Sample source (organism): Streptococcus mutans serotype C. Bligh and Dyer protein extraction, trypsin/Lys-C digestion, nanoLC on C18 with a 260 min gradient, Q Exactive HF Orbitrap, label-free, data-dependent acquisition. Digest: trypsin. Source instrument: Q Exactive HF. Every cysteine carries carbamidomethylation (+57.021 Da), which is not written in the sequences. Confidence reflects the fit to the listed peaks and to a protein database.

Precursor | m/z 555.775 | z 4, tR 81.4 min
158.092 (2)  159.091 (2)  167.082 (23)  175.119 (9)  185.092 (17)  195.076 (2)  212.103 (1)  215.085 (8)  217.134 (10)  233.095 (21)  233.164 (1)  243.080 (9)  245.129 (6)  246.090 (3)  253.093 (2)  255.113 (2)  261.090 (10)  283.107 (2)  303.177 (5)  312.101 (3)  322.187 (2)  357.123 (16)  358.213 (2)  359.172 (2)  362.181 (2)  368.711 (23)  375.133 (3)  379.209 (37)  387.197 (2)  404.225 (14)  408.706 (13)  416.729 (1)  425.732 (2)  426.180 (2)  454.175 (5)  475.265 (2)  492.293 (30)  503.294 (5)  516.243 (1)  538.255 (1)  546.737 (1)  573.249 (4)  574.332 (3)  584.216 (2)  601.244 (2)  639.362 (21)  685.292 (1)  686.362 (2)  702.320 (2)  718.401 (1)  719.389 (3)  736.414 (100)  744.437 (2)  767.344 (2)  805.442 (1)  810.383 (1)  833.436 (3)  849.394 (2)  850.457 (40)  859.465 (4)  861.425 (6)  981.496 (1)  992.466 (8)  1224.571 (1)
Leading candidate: NSKGEWFLFDHN[+0.9840]GIAVTGAR [high]
Mods: deamidation on N12; Molecular formula: C100H146N28O30; Calculated mass: 2219.0760 Da; Share of listed intensity explained: 12%; Cleavages seen: 13 of 19; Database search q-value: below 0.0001; Neutral mass: 2219.071 Da; Residues whose order the peaks leave open: N1-G4, L8-D10, G18-A19
Explained peaks:
ion	m/z
y(4)	404.225
y(1)	175.119
y(3)	303.177
y(5)	503.294
y(9)	859.465
y(6)	574.332
b(6)	702.320
immonium W	159.091
b(13) 2+	767.344
y(1)-NH3	158.092
y(8)	744.437
b(7)	849.394
b(4)	387.197
y(13) 2+	686.362
b(6)-NH3	685.292
b(5)	516.243
b(10)	1224.571